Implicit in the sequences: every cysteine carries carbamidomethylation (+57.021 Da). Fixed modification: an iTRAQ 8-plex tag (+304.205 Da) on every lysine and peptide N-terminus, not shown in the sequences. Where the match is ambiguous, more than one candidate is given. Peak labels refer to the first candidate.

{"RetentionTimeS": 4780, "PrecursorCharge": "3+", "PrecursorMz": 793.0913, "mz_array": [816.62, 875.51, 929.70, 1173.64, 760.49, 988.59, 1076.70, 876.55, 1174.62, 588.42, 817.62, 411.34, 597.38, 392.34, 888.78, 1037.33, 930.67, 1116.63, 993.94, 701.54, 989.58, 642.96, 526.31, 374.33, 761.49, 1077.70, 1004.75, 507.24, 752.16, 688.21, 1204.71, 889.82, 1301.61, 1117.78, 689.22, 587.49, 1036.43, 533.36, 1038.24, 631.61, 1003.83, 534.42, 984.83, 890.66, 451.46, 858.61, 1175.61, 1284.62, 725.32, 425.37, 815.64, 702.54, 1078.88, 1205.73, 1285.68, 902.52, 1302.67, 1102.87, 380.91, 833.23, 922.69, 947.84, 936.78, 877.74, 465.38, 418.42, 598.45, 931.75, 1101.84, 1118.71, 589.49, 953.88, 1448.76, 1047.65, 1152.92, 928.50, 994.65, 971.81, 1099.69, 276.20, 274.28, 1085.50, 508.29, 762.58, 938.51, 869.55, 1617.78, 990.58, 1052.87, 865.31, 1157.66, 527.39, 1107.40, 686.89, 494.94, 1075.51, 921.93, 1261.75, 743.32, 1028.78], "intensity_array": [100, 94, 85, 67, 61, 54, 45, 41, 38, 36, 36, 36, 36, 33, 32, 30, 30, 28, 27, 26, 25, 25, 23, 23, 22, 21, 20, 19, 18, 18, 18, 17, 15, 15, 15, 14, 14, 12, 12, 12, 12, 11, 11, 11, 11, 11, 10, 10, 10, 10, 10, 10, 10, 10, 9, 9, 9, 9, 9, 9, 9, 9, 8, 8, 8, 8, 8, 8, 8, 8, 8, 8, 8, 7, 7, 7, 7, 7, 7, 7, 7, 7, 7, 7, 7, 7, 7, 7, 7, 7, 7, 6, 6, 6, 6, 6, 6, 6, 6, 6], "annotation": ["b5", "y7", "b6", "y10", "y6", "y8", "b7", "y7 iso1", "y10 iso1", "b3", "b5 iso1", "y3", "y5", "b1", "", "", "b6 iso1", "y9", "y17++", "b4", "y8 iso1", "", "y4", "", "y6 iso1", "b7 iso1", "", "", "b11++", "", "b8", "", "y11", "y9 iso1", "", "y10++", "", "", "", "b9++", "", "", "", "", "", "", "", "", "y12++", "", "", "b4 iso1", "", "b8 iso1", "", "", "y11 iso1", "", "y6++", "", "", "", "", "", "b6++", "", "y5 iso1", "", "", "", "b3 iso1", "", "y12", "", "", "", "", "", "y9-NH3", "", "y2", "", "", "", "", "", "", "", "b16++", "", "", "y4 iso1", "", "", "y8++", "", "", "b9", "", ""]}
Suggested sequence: SPVLDLFQGQLDYADHVR
Estimated confidence: fairly high
Modifications: only the fixed ones
Formula: C100[13C]7H165N28[15N]O32
Monoisotopic mass: 2376.2381 Da
Backbone bonds with an ion: 15 of 17
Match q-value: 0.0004
Residues the ladder does not order: P2-V3, V17-R18

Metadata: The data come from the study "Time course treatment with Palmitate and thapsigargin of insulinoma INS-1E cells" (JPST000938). Sample source (organism): Rattus rattus. Sample conditions: material: INS-1E insulinoma cells; strain: INS-1E. Proteins were subjected to digestion with trypsin. Fragmentation by CID; spectra measured on LTQ Orbitrap Velos. Fragments were measured at unit resolution, so match them within 0.5 m/z.